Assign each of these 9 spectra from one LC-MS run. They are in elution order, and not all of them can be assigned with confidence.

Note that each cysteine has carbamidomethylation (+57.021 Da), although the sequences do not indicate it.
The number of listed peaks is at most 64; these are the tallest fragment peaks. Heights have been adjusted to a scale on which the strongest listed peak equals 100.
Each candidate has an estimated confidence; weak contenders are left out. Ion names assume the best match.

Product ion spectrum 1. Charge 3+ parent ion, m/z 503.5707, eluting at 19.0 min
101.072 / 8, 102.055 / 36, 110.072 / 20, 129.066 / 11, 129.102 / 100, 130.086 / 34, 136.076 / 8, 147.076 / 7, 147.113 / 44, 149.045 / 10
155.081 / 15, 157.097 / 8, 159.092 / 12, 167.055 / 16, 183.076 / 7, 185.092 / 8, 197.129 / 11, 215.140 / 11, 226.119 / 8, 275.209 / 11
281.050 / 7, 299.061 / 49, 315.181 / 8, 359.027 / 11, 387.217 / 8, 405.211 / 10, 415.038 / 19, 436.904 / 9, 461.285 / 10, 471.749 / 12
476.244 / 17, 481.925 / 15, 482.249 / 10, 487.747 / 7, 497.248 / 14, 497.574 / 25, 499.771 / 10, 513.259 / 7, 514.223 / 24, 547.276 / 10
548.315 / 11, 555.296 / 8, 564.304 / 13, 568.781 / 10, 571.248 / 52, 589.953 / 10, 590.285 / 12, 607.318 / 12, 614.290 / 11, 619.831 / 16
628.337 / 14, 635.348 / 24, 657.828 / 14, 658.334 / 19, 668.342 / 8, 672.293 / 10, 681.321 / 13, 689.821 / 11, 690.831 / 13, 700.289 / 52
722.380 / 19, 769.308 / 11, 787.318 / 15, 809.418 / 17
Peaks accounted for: 147.113 y_1 | 275.209 y_2 | 461.285 y_3 | 548.315 y_4 | 635.348 y_5 | 722.380 y_6 | 809.418 y_7 | 405.211 y_7++ | 571.248 b_5 | 700.289 b_6 | 787.318 b_7 | 129.102 y_1-H2O | 130.086 y_1-NH3 | 769.308 b_7-H2O | 497.574 parent-H2O+++ | 102.055 immonium E | 159.092 immonium W
First choice: (carb)-ARENGESSSSWKK [favoured, 75%]
Neutral mass: 1507.690 Da

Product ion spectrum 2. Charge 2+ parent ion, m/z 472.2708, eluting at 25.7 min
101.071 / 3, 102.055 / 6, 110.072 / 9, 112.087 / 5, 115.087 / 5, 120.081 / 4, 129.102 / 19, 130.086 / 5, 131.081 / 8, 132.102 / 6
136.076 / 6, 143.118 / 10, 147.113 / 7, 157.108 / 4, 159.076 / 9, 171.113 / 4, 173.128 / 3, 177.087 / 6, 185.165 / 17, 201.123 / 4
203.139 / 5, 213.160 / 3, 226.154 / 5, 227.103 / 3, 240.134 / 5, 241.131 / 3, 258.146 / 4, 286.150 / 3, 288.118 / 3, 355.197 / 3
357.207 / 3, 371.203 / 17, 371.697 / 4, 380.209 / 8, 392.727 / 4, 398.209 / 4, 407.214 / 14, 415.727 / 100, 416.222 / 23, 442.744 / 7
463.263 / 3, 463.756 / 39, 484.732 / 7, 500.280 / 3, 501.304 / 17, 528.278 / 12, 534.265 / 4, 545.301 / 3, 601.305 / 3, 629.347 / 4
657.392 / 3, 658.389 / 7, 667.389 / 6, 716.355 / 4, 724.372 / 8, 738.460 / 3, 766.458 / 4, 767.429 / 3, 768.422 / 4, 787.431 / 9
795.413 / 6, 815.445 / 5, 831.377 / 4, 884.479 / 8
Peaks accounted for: 147.113 y_1 | 658.389 y_5 | 787.431 y_6 | 286.150 b_2 | 129.102 y_1-H2O | 130.086 y_1-NH3 | 463.263 parent-H2O++ | 463.756 parent-NH3++ | 101.071 immonium Q | 102.055 immonium E | 112.087 immonium R-NH3
First choice: RENLQRK [uncertain, 40%]; alternatively RELELQR [outside chance, 10%]
The fragments do not clearly separate these candidates.
Neutral mass: 942.527 Da

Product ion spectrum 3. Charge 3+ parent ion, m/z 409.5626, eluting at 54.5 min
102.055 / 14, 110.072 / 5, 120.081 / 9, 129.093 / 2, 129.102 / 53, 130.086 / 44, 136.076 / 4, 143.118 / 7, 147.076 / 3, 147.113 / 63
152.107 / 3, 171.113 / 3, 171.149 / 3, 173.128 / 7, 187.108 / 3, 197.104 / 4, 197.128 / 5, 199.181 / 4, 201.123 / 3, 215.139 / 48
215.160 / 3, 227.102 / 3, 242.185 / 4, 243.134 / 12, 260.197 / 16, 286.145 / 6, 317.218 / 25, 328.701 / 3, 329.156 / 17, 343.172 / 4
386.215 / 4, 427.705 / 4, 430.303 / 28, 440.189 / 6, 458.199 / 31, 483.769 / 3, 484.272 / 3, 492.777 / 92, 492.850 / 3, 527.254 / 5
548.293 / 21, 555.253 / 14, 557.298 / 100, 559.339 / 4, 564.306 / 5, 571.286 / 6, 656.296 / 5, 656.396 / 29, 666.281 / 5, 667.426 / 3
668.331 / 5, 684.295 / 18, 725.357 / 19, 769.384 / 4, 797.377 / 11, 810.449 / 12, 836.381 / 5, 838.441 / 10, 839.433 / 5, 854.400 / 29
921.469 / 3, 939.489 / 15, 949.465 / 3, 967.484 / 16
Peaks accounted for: 147.113 y_1 | 260.197 y_2 | 317.218 y_3 | 430.303 y_4 | 559.339 y_5 | 656.396 y_6 | 328.701 y_6++ | 386.215 y_7++ | 492.777 y_9++ | 557.298 y_10++ | 243.134 b_2 | 571.286 b_5 | 286.145 b_5++ | 668.331 b_6 | 797.377 b_7 | 967.484 b_9 | 129.102 y_1-H2O | 130.086 y_1-NH3 | 242.185 y_2-H2O | 483.769 y_9-H2O++ | 548.293 y_10-H2O++ | 949.465 b_9-H2O | 215.139 a_2 | 769.384 a_7 | 939.489 a_9 | 143.118 internal-LG-CO | 171.113 internal-LG | 227.102 internal-PE | 329.156 internal-GRD | 343.172 internal-EGR | 458.199 internal-EGRD | 102.055 immonium E | 484.272 y_9-H2O++ 13C
First choice: LEGRDPELGLK [secure, 99%]
Cleavages seen: 9 of 10
Protein match: Elongation factor Tu, mitochondrial (TUFM, P49411)
Organism: Homo sapiens
Neutral mass: 1225.666 Da

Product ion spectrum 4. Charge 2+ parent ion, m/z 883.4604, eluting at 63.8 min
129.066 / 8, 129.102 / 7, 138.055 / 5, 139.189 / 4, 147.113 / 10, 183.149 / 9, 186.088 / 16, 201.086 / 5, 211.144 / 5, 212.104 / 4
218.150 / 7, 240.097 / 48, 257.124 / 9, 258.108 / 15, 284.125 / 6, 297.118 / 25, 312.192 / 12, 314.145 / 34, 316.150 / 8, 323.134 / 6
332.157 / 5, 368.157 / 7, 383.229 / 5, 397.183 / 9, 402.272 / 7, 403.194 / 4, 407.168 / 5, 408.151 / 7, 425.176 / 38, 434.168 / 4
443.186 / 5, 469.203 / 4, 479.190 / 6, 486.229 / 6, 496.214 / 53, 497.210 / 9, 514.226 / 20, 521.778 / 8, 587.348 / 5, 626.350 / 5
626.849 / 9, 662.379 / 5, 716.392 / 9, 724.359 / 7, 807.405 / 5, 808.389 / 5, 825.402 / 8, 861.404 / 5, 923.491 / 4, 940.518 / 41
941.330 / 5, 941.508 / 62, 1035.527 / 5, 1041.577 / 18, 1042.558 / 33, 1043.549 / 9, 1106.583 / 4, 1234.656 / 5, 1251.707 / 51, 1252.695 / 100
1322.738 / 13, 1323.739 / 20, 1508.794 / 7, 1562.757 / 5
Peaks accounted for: 147.113 y_1 | 218.150 y_2 | 402.272 y_4 | 587.348 y_6 | 716.392 y_7 | 941.508 y_9 | 1042.558 y_10 | 521.778 y_10++ | 1252.695 y_12 | 626.849 y_12++ | 1323.739 y_13 | 662.379 y_13++ | 1508.794 y_15 | 258.108 b_2 | 443.186 b_4 | 514.226 b_5 | 724.359 b_7 | 825.402 b_8 | 129.102 y_1-H2O | 1234.656 y_12-H2O | 240.097 b_2-H2O | 297.118 b_3-H2O | 425.176 b_4-H2O | 496.214 b_5-H2O | 807.405 b_8-H2O | 808.389 b_8-NH3 | 486.229 a_5 | 183.149 internal-PI-CO | 186.088 internal-QG | 211.144 internal-PI | 257.124 internal-GQA | 312.192 internal-PIT | 314.145 internal-QGQ | 383.229 internal-APIT
First choice: EQGQAPITPQQ(deam)GQALAK [probable, 85%]; alternatively EQGQAPITPQ(deam)QGQALAK [outside chance, 5%]; alternatively EQGQAPITPQQGQ(deam)ALAK [outside chance, 5%]
Same sequence; the site is what is uncertain.
Cleavages seen: 10 of 16
Protein match: Rho-related GTP-binding protein RhoG (RHOG, P84095)
Organism: Homo sapiens
Neutral mass: 1764.906 Da

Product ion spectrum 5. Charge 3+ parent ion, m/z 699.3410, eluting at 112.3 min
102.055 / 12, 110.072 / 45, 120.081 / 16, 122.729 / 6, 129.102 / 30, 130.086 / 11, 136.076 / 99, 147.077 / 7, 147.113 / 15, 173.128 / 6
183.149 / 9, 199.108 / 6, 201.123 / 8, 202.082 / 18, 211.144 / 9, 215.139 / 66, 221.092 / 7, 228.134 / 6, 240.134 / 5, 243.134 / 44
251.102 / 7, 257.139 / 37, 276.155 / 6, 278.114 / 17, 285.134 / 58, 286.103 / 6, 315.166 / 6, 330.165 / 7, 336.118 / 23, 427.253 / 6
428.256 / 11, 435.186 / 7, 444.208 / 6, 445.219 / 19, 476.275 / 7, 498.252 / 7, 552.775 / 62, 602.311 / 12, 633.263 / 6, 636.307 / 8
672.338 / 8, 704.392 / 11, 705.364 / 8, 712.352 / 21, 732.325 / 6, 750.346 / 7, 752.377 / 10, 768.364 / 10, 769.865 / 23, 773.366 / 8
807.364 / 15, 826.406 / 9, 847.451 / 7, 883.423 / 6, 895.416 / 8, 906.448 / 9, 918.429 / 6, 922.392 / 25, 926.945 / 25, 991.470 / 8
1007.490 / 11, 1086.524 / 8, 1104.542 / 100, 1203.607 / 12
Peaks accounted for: 147.113 y_1 | 906.448 y_7 | 1007.490 y_8 | 1104.542 y_9 | 552.775 y_9++ | 1203.607 y_10 | 602.311 y_10++ | 712.352 y_12++ | 769.865 y_13++ | 826.406 y_14++ | 883.423 y_15++ | 926.945 y_16++ | 243.134 b_2 | 330.165 b_3 | 444.208 b_4 | 991.470 b_9 | 129.102 y_1-H2O | 130.086 y_1-NH3 | 1086.524 y_9-H2O | 918.429 y_16-NH3++ | 215.139 a_2 | 199.108 internal-PT | 202.082 internal-SN | 221.092 internal-GY | 228.134 internal-NL | 315.166 internal-SNL | 336.118 internal-DGY | 435.186 internal-DGYV | 102.055 immonium E | 136.076 immonium Y
First choice: LESNLDGYVPTSDSQRWK as its M+1 isotope [secure, 99%]
Cleavages seen: 10 of 17
Protein match: Activity-regulated cytoskeleton-associated protein (ARC, Q7LC44)
Organism: Homo sapiens
Neutral mass: 2095.001 Da (M+1 peak)

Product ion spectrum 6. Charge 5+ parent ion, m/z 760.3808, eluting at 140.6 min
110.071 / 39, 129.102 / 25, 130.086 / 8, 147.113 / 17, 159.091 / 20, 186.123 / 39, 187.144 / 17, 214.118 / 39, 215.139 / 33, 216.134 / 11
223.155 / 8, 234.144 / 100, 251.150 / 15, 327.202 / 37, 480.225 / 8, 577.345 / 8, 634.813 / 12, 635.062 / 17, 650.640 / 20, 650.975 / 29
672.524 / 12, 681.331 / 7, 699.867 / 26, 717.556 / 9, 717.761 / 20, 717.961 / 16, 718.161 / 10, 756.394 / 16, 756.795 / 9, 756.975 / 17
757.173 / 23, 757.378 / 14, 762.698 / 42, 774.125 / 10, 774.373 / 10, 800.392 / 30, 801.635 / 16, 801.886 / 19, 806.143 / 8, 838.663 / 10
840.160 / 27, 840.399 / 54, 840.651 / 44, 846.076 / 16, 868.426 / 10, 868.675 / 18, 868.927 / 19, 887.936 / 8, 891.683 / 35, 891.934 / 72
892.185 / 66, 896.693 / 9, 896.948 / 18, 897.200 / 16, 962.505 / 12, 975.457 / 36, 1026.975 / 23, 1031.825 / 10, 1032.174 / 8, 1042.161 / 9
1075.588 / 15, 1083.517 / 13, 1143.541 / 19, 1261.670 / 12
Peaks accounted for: 147.113 y_1 | 234.144 y_2 | 1143.541 y_21++ | 762.698 y_21+++ | 800.392 y_22+++ | 846.076 y_23+++ | 717.556 y_32^5 | 214.118 b_2 | 327.202 b_3 | 577.345 b_5 | 962.505 b_9 | 1075.588 b_10 | 1261.670 b_11 | 699.867 b_12++ | 129.102 y_1-H2O | 130.086 y_1-NH3 | 216.134 y_2-H2O | 186.123 a_2 | 110.071 immonium H | 159.091 immonium W | 717.761 y_32^5 13C | 717.961 y_32^5 13C2 | 718.161 y_32^5 13C3
First choice: NVLLHQAGEIWHISASPADRGVLTTCYNRTSDSK as its M+1 isotope [probable, 90%]
Cleavages seen: 10 of 33
Protein match: EARP and GARP complex-interacting protein 1 (EIPR1, Q53HC9)
Organism: Homo sapiens
Neutral mass: 3796.868 Da (M+1 peak)

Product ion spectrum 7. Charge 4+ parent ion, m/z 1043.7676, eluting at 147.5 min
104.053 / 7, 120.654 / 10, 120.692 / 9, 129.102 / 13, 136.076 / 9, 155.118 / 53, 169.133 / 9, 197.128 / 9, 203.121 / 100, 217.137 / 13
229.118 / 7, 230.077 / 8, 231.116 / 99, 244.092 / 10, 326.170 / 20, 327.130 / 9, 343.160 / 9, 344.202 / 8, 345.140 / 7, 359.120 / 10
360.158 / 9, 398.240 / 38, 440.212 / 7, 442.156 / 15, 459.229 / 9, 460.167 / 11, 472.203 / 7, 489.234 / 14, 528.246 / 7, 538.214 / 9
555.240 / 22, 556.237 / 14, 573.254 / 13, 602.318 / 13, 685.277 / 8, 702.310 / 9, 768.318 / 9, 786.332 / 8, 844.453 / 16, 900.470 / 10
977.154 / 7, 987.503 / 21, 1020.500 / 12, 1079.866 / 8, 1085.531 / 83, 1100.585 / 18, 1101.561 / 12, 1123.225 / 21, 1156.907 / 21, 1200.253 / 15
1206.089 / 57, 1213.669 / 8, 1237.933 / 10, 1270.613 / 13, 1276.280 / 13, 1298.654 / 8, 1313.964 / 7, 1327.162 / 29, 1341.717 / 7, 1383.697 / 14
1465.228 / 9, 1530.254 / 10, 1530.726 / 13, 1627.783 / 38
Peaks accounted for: 398.240 y_4 | 900.470 y_8 | 987.503 y_9 | 1100.585 y_10 | 1213.669 y_11 | 1341.717 y_12 | 1206.089 y_20++ | 1298.654 y_22++ | 1327.162 y_23++ | 1383.697 y_24++ | 1465.228 y_25++ | 977.154 y_25+++ | 1627.783 y_28++ | 1085.531 y_28+++ | 1123.225 y_29+++ | 1156.907 y_30+++ | 1237.933 y_32+++ | 1276.280 y_33+++ | 1313.964 y_34+++ | 231.116 b_2 | 344.202 b_3 | 459.229 b_4 | 702.310 b_6 | 129.102 y_1-H2O | 556.237 b_5-NH3 | 685.277 b_6-NH3 | 786.332 b_7-NH3 | 203.121 a_2 | 169.133 internal-PV-CO | 197.128 internal-PV | 229.118 internal-ID | 230.077 internal-DN | 244.092 internal-NE | 326.170 internal-PVE | 327.130 internal-NET-H2O | 343.160 internal-IDN | 345.140 internal-NET | 359.120 internal-DNE | 360.158 internal-MID | 460.167 internal-DNET | 472.203 internal-IDNE | 489.234 internal-PVEY | 602.318 internal-PVEYL | 104.053 immonium M | 136.076 immonium Y
First choice: VMIDNETLPVEYLGGKPLCMNQYYQILSSCRVPGPK as its M+2 isotope [probable, 85%]
Cleavages seen: 17 of 35
Protein match: Carnitine O-acetyltransferase (CRAT, P43155)
Organism: Homo sapiens
Neutral mass: 4171.041 Da (M+2 peak)

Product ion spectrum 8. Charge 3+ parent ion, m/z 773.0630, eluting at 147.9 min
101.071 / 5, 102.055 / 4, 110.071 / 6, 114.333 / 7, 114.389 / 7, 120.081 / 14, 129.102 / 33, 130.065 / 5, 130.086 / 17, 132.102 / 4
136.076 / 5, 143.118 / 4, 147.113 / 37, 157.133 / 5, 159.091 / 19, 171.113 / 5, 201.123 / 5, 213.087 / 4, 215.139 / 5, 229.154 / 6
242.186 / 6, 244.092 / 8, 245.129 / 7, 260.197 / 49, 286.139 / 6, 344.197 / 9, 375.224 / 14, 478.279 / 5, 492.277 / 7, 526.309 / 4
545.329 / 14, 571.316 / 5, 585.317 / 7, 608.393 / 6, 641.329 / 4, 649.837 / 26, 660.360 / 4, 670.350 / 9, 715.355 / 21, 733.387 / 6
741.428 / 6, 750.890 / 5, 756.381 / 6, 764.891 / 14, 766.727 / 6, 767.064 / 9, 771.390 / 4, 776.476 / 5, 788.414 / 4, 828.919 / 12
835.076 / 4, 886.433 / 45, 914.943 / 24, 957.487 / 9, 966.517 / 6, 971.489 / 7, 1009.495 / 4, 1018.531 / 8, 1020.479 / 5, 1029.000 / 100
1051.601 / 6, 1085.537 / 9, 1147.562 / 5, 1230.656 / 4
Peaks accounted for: 147.113 y_1 | 260.197 y_2 | 375.224 y_3 | 545.329 y_5 | 660.360 y_6 | 788.414 y_7 | 1018.531 y_9 | 1147.562 y_10 | 492.277 b_8++ | 585.317 b_9++ | 649.837 b_10++ | 715.355 b_11++ | 764.891 b_12++ | 828.919 b_13++ | 886.433 b_14++ | 914.943 b_15++ | 971.489 b_16++ | 1029.000 b_17++ | 1085.537 b_18++ | 129.102 y_1-H2O | 130.086 y_1-NH3 | 242.186 y_2-H2O | 771.390 y_7-NH3 | 756.381 b_6-NH3 | 966.517 b_8-NH3 | 641.329 b_10-NH3++ | 1020.479 b_17-NH3++ | 766.727 parent-H2O+++ | 767.064 parent-NH3+++ | 143.118 internal-GI-CO | 171.113 internal-GI | 244.092 internal-QD | 286.139 internal-DGI | 101.071 immonium Q | 102.055 immonium E | 159.091 immonium W
First choice: RLREMSPLWEMVQDGIDLK as its M+1 isotope [secure, 99%]
Cleavages seen: 11 of 18
Protein match: Cysteine desulfurase (NFS1, Q9Y697)
Organism: Homo sapiens
Neutral mass: 2316.167 Da (M+1 peak)

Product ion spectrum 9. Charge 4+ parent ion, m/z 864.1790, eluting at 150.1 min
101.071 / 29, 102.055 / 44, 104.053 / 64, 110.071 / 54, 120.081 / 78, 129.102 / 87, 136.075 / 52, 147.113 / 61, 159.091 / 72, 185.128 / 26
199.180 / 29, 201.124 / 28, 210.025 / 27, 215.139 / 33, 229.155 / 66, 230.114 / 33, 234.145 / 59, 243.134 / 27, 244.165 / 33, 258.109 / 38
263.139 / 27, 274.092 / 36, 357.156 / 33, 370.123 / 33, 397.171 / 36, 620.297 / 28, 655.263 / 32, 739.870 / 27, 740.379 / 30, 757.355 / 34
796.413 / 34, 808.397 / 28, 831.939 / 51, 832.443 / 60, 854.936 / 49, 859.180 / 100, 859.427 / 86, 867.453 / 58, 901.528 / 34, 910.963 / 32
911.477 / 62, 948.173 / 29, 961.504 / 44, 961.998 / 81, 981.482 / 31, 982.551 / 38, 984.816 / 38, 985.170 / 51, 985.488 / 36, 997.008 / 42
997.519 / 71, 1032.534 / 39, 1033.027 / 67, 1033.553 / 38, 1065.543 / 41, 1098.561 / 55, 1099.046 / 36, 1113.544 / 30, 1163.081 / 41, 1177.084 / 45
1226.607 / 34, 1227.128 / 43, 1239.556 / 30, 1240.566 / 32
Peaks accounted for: 147.113 y_1 | 234.145 y_2 | 739.870 y_13++ | 796.413 y_14++ | 831.939 y_15++ | 867.453 y_16++ | 910.963 y_17++ | 961.504 y_18++ | 997.008 y_19++ | 1032.534 y_20++ | 1226.607 y_23++ | 258.109 b_2 | 129.102 y_1-H2O | 370.123 b_3-NH3 | 655.263 b_6-NH3 | 1239.556 b_11-NH3 | 620.297 b_11-NH3++ | 101.071 a_1 | 230.114 a_2 | 859.180 parent-NH3++++ | 102.055 immonium E | 104.053 immonium M | 740.379 y_13++ 13C | 832.443 y_15++ 13C | 859.427 parent-NH3++++ 13C | 961.998 y_18++ 13C | 997.519 y_19++ 13C | 1033.027 y_20++ 13C | 1240.566 b_11-NH3 13C
First choice: QEELGDLVDKEMAATSAAIETATARIEEMLSK as its M+3 isotope [probable, 85%]
Cleavages seen: 12 of 31
Protein match: Huntingtin-interacting protein 1 (HIP1, O00291)
Organism: Homo sapiens
Neutral mass: 3452.687 Da (M+3 peak)

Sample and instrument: This sample is of Homo sapiens origin. Sample details: material: brain; extract: sarkosyl-insoluble fraction; method: label-free LC-MS/MS, Q Exactive Plus. Peptides were generated by digestion with trypsin. How were the ions fragmented? By HCD.